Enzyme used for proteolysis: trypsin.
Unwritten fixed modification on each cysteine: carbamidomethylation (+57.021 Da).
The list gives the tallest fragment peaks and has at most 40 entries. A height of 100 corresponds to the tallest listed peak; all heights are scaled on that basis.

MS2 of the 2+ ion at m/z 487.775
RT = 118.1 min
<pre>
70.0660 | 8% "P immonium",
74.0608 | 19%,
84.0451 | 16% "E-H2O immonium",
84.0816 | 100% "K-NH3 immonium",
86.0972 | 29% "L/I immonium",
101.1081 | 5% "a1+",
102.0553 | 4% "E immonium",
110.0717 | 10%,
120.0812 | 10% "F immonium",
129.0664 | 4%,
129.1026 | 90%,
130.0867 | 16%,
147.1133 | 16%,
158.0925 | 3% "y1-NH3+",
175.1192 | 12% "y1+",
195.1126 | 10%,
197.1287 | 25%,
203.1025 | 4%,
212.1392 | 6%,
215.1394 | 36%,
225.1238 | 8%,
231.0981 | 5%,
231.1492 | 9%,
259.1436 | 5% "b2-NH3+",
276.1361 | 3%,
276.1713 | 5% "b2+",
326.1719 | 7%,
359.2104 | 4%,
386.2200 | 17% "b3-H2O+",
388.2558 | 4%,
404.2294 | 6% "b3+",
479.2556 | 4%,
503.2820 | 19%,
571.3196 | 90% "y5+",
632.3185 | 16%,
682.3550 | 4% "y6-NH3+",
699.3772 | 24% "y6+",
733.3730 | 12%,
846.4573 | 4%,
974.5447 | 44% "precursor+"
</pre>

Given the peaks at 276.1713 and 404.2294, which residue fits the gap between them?
With a residue mass of 128.0586, glutamine (Q) matches the gap of 128.0581.

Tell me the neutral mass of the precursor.
973.535 Da. Working: subtract the proton mass 1.00728 from the m/z, then multiply by 2.

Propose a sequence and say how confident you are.
KFQPLGER [0.98]